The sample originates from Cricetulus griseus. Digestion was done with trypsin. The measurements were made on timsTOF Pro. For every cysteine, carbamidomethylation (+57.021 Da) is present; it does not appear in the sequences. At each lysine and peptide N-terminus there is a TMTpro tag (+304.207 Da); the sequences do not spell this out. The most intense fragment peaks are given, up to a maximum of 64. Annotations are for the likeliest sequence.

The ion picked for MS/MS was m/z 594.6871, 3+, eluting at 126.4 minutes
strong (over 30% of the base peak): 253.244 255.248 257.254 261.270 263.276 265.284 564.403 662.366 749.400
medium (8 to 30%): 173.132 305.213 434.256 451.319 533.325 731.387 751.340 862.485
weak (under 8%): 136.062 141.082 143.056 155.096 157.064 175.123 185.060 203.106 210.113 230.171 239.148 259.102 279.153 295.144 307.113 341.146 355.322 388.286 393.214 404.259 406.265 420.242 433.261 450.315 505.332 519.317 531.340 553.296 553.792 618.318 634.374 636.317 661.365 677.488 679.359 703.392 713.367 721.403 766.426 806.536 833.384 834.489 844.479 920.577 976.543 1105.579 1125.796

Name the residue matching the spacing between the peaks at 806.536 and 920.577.
A gap of 114.041 fits asparagine (N), residue mass 114.043.

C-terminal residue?
Lysine (K).

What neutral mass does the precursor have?
A neutral mass of 1781.039 Da follows from (m/z − 1.00728) × 3.

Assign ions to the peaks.
451.319 [y1], 564.403 [y2], 677.488 [y3], 806.536 [y4], 920.577 [y5], 434.256 [b1], 533.325 [b2], 662.366 [b3], 749.400 [b4], 862.485 [b5], 1105.579 [b7], 731.387 [b4-H2O], 844.479 [b5-H2O], 406.265 [a1], 505.332 [a2], 634.374 [a3], 721.403 [a4], 834.489 [a5], 305.213 [intact tag]

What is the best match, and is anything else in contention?
EVESLNEILK (99%)

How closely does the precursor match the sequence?
Since the calculated m/z is 594.6883, the error works out to -2.1 ppm.